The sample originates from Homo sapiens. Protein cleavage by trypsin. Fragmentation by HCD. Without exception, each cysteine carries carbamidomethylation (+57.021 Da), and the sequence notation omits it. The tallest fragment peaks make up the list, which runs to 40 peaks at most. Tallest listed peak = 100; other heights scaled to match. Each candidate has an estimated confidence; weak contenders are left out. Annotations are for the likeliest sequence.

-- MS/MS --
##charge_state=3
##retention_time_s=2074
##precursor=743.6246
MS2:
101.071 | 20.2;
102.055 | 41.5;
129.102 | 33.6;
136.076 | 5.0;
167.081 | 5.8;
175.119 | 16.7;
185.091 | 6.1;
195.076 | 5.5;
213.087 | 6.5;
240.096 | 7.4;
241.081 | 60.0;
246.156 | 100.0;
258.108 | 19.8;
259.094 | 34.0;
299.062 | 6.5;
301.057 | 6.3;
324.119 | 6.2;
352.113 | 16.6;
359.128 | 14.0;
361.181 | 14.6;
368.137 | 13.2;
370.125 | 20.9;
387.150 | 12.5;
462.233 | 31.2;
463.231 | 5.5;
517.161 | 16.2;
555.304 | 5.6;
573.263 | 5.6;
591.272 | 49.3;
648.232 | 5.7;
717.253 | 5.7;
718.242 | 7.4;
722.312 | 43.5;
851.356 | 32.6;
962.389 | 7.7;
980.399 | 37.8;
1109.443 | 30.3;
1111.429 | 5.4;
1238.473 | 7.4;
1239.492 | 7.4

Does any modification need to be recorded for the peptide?
Yes, this peptide carries oxidation on M4.

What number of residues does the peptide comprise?
Length: 18 residues.

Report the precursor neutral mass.
First m/z − 1.00728, then × 3: 2227.852 Da.

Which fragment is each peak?
y1 at 175.119; y2 at 246.156; y3 at 361.181; y4 at 462.233; y5 at 591.272; y6 at 722.312; y7 at 851.356; y8 at 980.399; y9 at 1109.443; y10 at 1238.473; b2 at 258.108; b3 at 387.150; b5 at 648.232; y5-H2O at 573.263; y8-H2O at 962.389; b2-H2O at 240.096; b2-NH3 at 241.081; b3-NH3 at 370.125; b4-NH3 at 517.161; b6-H2O at 717.253; b6-NH3 at 718.242; a1 at 101.071; int. EE at 259.094; imm. E at 102.055

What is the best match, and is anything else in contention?
QEEM(ox)NSQQEEEEMETDAR
Reliability: 0.99
Alternatives: none in contention

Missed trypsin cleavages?
No site was missed.

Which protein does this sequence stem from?
Splicing factor 3B subunit 2 (SF3B2, Q13435), residues 284 to 301.